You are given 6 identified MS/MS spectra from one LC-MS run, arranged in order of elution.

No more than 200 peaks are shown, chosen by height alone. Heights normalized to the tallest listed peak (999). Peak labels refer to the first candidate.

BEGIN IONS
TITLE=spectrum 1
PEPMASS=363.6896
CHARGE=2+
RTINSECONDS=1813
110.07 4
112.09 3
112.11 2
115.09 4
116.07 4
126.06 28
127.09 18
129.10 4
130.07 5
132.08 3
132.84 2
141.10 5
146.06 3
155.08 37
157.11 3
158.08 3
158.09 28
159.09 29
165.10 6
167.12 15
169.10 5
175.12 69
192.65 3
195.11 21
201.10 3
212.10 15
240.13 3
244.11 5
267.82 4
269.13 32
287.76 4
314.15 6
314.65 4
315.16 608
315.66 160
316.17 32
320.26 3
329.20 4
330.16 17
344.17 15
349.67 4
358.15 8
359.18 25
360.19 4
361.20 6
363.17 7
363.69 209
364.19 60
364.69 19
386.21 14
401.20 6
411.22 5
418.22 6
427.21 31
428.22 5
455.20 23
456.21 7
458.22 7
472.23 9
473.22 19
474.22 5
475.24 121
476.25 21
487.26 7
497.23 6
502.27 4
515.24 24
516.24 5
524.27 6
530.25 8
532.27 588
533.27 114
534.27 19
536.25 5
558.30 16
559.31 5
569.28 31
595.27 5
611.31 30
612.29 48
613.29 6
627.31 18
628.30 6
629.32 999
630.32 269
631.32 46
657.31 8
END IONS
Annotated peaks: y1 = 175.12, y2 = 361.20, y3 = 418.22, y4 = 475.24, y5 = 532.27, y6 = 629.32, y6++ = 315.16, b2 = 195.11, y1-H2O = 157.11, y1-NH3 = 158.09, y2-NH3 = 344.17, y3-NH3 = 401.20, y4-NH3 = 458.22, y5-NH3 = 515.24, y6-NH3 = 612.29, a2 = 167.12, precursor++ = 363.69, PG-CO internal = 127.09, PG internal = 155.08, PGG internal = 212.10, GW internal = 244.11, PGGG internal = 269.13, GGGW internal = 358.15, PGGGW internal = 455.20, imm R-NH3 = 112.09, imm W = 159.09, y6++ isotope = 315.66, y6++ 2nd isotope = 316.17, precursor++ isotope = 364.19, precursor++ 2nd isotope = 364.69, PGGGW internal isotope = 456.21, y4 isotope = 476.25, y5-NH3 isotope = 516.24, y5 isotope = 533.27, y5 2nd isotope = 534.27, y6-NH3 isotope = 613.29, y6 isotope = 630.32, y6 2nd isotope = 631.32
Rank 1: PPGGGWR
Estimated confidence: firm, 99%

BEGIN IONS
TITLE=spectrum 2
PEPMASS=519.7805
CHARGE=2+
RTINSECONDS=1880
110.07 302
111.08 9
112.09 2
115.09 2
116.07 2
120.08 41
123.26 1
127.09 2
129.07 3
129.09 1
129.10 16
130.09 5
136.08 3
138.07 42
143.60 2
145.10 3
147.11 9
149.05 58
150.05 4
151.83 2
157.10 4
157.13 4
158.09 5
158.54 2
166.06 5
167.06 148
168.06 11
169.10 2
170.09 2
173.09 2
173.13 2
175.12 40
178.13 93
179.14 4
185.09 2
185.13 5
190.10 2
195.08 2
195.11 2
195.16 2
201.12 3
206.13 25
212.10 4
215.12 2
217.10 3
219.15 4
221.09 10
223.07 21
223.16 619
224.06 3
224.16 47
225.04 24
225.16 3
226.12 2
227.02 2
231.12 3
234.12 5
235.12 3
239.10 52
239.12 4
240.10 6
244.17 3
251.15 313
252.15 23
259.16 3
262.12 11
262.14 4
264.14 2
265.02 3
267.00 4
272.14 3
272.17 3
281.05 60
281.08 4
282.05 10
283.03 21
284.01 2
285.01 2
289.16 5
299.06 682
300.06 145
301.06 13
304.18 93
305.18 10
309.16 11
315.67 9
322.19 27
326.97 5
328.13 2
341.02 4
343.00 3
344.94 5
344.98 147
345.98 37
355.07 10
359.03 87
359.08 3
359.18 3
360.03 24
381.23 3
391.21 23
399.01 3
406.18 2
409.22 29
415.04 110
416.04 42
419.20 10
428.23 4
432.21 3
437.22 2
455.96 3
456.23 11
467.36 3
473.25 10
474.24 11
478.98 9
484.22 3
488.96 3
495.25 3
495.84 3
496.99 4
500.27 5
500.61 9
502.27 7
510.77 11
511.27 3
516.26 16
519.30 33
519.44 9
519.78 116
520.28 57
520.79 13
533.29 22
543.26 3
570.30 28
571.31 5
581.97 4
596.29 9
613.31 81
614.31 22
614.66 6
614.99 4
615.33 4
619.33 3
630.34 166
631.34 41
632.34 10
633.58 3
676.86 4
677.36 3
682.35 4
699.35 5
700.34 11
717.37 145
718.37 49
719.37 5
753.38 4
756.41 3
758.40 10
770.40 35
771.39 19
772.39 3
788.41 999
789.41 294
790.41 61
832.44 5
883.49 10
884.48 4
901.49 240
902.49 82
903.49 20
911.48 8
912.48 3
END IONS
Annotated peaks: y1 = 175.12, y4 = 533.29, y5 = 630.34, y5++ = 315.67, y7 = 788.41, y8 = 901.49, b2 = 251.15, b3 = 322.19, b4 = 409.22, b7 = 717.37, y1-NH3 = 158.09, y3-NH3 = 419.20, y4-NH3 = 516.26, y5-NH3 = 613.31, y7-H2O = 770.40, y7-NH3 = 771.39, y8-H2O = 883.49, b3-H2O = 304.18, b4-H2O = 391.21, b7-NH3 = 700.34, a2 = 223.16, a4 = 381.23, precursor-H2O++ = 510.77, precursor++ = 519.78, SP-CO internal = 157.10, IA-CO internal = 157.13, SP internal = 185.09, IA internal = 185.13, PP internal = 195.11, PN internal = 212.10, NF-CO internal = 234.12, NF internal = 262.12, PPN internal = 309.16, PPNF internal = 456.23, imm H = 110.07, imm R-NH3 = 112.09, imm F = 120.08, imm H isotope = 111.08, a2 isotope = 224.16, a2 2nd isotope = 225.16, b2 isotope = 252.15, b3-H2O isotope = 305.18, precursor-H2O++ isotope = 511.27, precursor++ isotope = 520.28, y5-NH3 isotope = 614.31, y5 isotope = 631.34, y5 2nd isotope = 632.34, b7 isotope = 718.37, b7 2nd isotope = 719.37, y7-NH3 isotope = 772.39, y7 isotope = 789.41, y7 2nd isotope = 790.41, y8-H2O isotope = 884.48, y8 isotope = 902.49, y8 2nd isotope = 903.49
Rank 1: HIASPPNFR
Estimated confidence: firm, 99%

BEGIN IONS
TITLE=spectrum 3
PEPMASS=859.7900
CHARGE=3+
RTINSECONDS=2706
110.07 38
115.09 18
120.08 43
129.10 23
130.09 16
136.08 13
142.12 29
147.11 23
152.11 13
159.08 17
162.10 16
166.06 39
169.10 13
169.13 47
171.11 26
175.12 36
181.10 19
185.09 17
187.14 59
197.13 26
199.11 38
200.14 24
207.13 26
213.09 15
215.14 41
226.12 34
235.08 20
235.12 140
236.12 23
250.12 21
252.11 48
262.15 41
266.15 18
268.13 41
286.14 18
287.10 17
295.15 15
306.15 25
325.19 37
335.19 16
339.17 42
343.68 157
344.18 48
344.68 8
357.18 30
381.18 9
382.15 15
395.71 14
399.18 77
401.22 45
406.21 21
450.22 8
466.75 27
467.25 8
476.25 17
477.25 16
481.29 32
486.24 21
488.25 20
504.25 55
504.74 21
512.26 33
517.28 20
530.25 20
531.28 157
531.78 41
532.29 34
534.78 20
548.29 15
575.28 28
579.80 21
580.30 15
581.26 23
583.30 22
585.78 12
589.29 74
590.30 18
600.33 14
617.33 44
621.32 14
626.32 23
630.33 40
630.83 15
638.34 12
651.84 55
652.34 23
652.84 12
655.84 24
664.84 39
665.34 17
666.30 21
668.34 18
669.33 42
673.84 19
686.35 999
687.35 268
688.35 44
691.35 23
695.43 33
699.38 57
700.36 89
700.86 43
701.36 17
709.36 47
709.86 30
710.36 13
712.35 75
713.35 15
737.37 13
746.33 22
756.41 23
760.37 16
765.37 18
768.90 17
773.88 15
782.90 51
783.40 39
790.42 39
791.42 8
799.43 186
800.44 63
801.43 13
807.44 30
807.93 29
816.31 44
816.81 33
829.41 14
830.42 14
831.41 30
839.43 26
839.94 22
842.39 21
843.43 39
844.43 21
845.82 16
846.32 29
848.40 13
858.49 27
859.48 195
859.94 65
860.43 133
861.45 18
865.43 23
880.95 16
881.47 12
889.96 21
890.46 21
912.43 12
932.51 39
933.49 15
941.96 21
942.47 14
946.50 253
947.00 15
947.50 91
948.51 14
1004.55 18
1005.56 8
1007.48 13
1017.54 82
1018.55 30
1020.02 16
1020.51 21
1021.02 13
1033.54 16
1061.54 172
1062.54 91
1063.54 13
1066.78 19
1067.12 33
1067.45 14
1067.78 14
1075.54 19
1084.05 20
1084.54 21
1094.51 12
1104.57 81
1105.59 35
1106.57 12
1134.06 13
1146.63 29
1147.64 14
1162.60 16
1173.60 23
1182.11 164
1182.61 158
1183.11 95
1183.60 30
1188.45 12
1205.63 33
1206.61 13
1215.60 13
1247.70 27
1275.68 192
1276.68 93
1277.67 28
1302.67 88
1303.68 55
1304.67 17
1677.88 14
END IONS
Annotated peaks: y1 = 175.12, y2 = 262.15, y5 = 589.29, y5++ = 295.15, y6 = 686.35, y6++ = 343.68, y7 = 799.43, y8 = 946.50, y9 = 1017.54, y10 = 1104.57, y11 = 1205.63, y12 = 1302.67, y12++ = 651.84, y18++ = 941.96, y19++ = 1020.02, y20++ = 1084.05, y22++ = 1182.11, b2 = 215.14, b9 = 1004.55, b11 = 1146.63, b12 = 1275.68, b12++ = 638.34, b17++ = 889.96, y6-H2O = 668.34, y6-NH3 = 669.33, y20-NH3++ = 1075.54, y22-NH3++ = 1173.60, b2-H2O = 197.13, b17-H2O++ = 880.95, a2 = 187.14, SA internal = 159.08, TP-CO internal = 171.11, TP-H2O internal = 181.10, PD-CO internal = 185.09, TP internal = 199.11, PD internal = 213.09, PTS-H2O internal = 268.13, PTS internal = 286.14, SAF internal = 306.15, PVQ internal = 325.19, PTSA internal = 357.18, PPDA internal = 381.18, PVQR internal = 481.29, PTSAF internal = 504.25, PPDAAE internal = 581.26, PTSAFL internal = 617.33, imm F = 120.08, y6++ isotope = 344.18, y6++ 2nd isotope = 344.68, y5 isotope = 590.30, y12++ isotope = 652.34, y12++ 2nd isotope = 652.84, y6 isotope = 687.35, y6 2nd isotope = 688.35, y7 isotope = 800.44, y7 2nd isotope = 801.43, b17++ isotope = 890.46, y18++ isotope = 942.47, y8 isotope = 947.50, y8 2nd isotope = 948.51, b9 isotope = 1005.56, y19++ isotope = 1020.51, y19++ 2nd isotope = 1021.02, y20++ isotope = 1084.54, y22++ isotope = 1182.61, y22++ 2nd isotope = 1183.11, b12 isotope = 1276.68, y12 isotope = 1303.68, y12 2nd isotope = 1304.67
Rank 1: LTPVQRPPDAAEPTSAFLPPTESR
Estimated confidence: firm, 99%

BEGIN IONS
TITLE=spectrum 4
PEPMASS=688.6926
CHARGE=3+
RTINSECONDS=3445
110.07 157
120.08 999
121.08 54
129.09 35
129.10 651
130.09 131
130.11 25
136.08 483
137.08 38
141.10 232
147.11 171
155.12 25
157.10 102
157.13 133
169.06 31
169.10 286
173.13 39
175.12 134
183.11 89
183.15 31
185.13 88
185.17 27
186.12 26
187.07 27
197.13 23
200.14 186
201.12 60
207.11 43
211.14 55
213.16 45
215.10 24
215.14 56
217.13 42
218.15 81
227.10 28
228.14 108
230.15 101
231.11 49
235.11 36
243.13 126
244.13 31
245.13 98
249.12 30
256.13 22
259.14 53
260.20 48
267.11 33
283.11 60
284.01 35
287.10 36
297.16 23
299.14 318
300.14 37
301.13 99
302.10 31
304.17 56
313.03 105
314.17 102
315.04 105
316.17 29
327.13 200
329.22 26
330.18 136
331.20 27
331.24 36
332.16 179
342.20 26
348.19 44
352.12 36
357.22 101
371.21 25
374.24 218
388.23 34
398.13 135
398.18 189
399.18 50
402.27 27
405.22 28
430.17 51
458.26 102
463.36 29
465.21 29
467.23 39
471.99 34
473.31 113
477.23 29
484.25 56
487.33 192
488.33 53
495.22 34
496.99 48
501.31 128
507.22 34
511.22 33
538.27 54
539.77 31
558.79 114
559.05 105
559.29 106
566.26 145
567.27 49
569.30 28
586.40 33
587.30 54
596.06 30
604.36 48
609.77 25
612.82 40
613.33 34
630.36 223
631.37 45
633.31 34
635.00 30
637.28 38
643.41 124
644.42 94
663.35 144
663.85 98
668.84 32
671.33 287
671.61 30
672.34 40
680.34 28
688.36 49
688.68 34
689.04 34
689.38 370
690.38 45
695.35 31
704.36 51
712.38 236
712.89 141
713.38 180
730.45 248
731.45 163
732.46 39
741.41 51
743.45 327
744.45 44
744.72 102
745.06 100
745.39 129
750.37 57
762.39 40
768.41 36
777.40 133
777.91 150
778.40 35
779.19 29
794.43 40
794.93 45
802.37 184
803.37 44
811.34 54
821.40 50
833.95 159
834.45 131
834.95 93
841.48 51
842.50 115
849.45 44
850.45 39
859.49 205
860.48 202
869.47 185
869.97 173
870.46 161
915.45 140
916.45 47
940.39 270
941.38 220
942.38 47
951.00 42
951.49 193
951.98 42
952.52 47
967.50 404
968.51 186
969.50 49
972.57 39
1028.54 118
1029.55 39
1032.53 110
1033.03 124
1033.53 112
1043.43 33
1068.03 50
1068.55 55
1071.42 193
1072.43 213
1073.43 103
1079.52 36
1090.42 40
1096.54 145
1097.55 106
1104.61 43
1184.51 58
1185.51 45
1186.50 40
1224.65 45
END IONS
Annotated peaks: y1 = 147.11, y2 = 218.15, y3 = 331.24, y4 = 402.27, y5 = 473.31, y6 = 604.36, y7 = 741.41, y7++ = 371.21, y9 = 967.50, y9++ = 484.25, y10 = 1096.54, y11 = 1224.65, y11++ = 612.82, y12++ = 663.35, y14++ = 777.40, y15++ = 833.95, y16++ = 869.47, y17++ = 951.00, b2 = 327.13, b3 = 398.18, y1-H2O = 129.10, y1-NH3 = 130.09, y2-H2O = 200.14, y2-NH3 = 201.12, y10-NH3 = 1079.52, y10-H2O++ = 539.77, y13-NH3++ = 704.36, y14-H2O++ = 768.41, b8-NH3 = 951.49, b16-NH3++ = 915.45, a2 = 299.14, precursor++ = 1032.53, AIE internal = 314.17, VTK internal = 329.22, IEV internal = 342.20, YAI internal = 348.19, EVTK internal = 458.26, YAIE internal = 477.23, PEHMAA internal = 637.28, imm H = 110.07, imm Y = 136.08, y1-H2O isotope = 130.11, imm Y isotope = 137.08, a2 isotope = 300.14, b3 isotope = 399.18, y11++ isotope = 613.33, y12++ isotope = 663.85, y14++ isotope = 777.91, y14++ 2nd isotope = 778.40, y15++ isotope = 834.45, y15++ 2nd isotope = 834.95, y9 isotope = 968.51, precursor++ isotope = 1033.03, precursor++ 2nd isotope = 1033.53, y10 isotope = 1097.55
Rank 1: YYAIEVTKEPEHMAALAK
Estimated confidence: firm, 99%

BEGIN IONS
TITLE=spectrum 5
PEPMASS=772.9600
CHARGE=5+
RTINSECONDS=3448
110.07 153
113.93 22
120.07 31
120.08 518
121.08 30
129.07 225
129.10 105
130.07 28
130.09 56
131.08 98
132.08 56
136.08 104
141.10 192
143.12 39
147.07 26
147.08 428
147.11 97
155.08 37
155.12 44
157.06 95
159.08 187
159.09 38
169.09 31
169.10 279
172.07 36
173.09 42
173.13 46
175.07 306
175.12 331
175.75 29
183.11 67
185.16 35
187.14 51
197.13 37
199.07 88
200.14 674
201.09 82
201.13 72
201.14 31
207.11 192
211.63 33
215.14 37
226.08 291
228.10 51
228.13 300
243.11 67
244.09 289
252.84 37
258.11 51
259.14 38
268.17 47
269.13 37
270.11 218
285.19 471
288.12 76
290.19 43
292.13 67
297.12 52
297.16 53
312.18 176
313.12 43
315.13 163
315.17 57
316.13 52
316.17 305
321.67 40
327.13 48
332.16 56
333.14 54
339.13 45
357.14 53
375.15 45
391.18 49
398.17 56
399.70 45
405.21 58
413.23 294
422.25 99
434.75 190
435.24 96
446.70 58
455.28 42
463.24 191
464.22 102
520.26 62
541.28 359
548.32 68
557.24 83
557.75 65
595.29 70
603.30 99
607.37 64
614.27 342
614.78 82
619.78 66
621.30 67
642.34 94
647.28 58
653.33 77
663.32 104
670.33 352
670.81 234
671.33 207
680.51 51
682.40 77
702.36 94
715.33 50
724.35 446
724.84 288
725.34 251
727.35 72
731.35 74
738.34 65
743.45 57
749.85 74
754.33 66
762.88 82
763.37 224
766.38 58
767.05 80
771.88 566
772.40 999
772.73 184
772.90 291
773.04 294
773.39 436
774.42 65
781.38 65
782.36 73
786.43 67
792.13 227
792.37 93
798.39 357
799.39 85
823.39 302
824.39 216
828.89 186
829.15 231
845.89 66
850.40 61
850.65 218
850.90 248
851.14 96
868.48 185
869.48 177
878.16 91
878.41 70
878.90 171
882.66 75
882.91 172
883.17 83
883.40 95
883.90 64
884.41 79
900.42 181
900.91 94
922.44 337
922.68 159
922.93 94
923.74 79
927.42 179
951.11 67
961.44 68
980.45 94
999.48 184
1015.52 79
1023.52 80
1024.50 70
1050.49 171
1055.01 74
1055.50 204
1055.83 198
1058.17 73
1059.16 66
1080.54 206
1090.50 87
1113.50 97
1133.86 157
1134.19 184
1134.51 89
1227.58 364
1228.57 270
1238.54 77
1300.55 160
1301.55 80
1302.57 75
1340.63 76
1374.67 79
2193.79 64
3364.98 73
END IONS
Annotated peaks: y1 = 175.12, y2 = 312.18, y3 = 413.23, y3++ = 207.11, y4 = 541.28, y5 = 670.33, y6 = 798.39, y6++ = 399.70, y7 = 927.42, y7++ = 464.22, y9 = 1113.50, y9++ = 557.24, y10++ = 614.27, y11 = 1340.63, y11++ = 670.81, y12++ = 727.35, y14++ = 850.90, b2 = 228.13, b17++ = 922.44, b25++ = 1374.67, y6-NH3++ = 391.18, b7-H2O = 731.35, b12-NH3++ = 653.33, a2 = 200.14, SAE-H2O internal = 270.11, SAE internal = 288.12, SFG internal = 292.13, SSSA internal = 333.14, SSAE internal = 375.15, SFGL internal = 405.21, imm H = 110.07, imm F = 120.08, imm F isotope = 121.08, a2 isotope = 201.14, y9++ isotope = 557.75, y10++ isotope = 614.78, y6 isotope = 799.39
Rank 1: LNVFMSGRSRSSSAESFGLFSC[Carbamidomethyl]IINGEEQEQTHR
Estimated confidence: good, 90%

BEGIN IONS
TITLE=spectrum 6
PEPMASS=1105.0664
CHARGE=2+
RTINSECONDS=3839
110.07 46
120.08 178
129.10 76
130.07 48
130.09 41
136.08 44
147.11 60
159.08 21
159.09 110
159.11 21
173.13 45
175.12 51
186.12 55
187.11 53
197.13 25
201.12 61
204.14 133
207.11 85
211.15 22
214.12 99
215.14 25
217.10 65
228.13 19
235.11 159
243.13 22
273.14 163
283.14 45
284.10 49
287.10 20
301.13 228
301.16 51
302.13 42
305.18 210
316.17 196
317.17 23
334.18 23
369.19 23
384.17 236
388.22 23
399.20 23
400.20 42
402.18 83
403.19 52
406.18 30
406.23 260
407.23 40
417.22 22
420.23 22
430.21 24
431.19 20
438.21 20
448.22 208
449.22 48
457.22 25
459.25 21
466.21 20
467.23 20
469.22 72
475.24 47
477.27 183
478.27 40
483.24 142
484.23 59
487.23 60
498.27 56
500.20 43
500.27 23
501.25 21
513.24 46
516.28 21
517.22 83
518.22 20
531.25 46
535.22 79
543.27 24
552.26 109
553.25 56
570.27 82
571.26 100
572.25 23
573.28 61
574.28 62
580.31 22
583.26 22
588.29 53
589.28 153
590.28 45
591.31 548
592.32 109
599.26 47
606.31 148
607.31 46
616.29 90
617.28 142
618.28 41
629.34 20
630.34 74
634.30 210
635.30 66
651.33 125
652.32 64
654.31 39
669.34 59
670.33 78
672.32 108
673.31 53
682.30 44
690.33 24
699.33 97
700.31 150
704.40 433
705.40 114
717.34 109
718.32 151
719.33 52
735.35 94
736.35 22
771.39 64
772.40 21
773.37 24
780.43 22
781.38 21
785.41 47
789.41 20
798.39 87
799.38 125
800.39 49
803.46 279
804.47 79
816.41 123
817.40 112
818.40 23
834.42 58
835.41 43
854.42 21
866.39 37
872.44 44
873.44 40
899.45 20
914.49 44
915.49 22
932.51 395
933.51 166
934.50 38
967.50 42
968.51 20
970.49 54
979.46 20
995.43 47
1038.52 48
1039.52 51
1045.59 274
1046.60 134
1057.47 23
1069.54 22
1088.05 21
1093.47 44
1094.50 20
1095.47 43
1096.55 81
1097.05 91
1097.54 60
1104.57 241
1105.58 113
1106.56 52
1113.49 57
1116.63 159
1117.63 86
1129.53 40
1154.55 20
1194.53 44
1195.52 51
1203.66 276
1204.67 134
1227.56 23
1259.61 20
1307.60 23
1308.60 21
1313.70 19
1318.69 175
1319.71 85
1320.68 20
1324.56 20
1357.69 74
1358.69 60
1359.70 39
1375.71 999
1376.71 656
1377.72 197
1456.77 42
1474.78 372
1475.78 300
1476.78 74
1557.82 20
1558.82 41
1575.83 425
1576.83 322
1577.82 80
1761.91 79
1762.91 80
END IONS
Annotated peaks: y1 = 147.11, y2 = 204.14, y3 = 305.18, y4 = 406.23, y5 = 477.27, y6 = 591.31, y7 = 704.40, y8 = 803.46, y9 = 932.51, y10 = 1045.59, y11 = 1116.63, y12 = 1203.66, y13 = 1318.69, y14 = 1375.71, y15 = 1474.78, y16 = 1575.83, y17 = 1761.91, b2 = 235.11, b3 = 334.18, b4 = 448.22, b5 = 634.30, b6 = 735.35, b7 = 834.42, y1-H2O = 129.10, y1-NH3 = 130.09, y2-H2O = 186.12, y2-NH3 = 187.11, y4-H2O = 388.22, y5-H2O = 459.25, y6-NH3 = 574.28, y9-H2O = 914.49, y14-H2O = 1357.69, y15-H2O = 1456.77, y16-H2O = 1557.82, y16-NH3 = 1558.82, b2-H2O = 217.10, b3-H2O = 316.17, b4-H2O = 430.21, b4-NH3 = 431.19, b5-H2O = 616.29, b5-NH3 = 617.28, b6-H2O = 717.34, b6-NH3 = 718.32, b7-H2O = 816.41, b12-H2O = 1259.61, a2 = 207.11, a4 = 420.23, a5 = 606.31, precursor-NH3++ = 1096.55, SA internal = 159.08, TV-CO internal = 173.13, TV internal = 201.12, VN internal = 214.12, IE-CO internal = 215.14, IN internal = 228.13, IE internal = 243.13, NWT-H2O internal = 384.17, VNW internal = 400.20, NWT internal = 402.18, SVNW internal = 487.23, imm F = 120.08, imm W = 159.09, b3-H2O isotope = 317.17, y4 isotope = 407.23, b4 isotope = 449.22, y5 isotope = 478.27, y6 isotope = 592.32, a5 isotope = 607.31, b5-NH3 isotope = 618.28, b5 isotope = 635.30, y7 isotope = 705.40, b6-NH3 isotope = 719.33, b6 isotope = 736.35, y8 isotope = 804.47, b7-H2O isotope = 817.40, b7-H2O 2nd isotope = 818.40, y9-H2O isotope = 915.49, y9 isotope = 933.51, y10 isotope = 1046.60, precursor-NH3++ isotope = 1097.05, y11 isotope = 1117.63, y12 isotope = 1204.67, y14-H2O isotope = 1358.69, y14-H2O 2nd isotope = 1359.70, y14 isotope = 1376.71, y14 2nd isotope = 1377.72, y15 isotope = 1475.78, y15 2nd isotope = 1476.78, y16 isotope = 1576.83, y16 2nd isotope = 1577.82, y17 isotope = 1762.91
Rank 1: FSVNWTVGDSAIEVINATTGK
Estimated confidence: firm, 99%

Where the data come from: organism=Homo sapiens. Peptides were fragmented with HCD.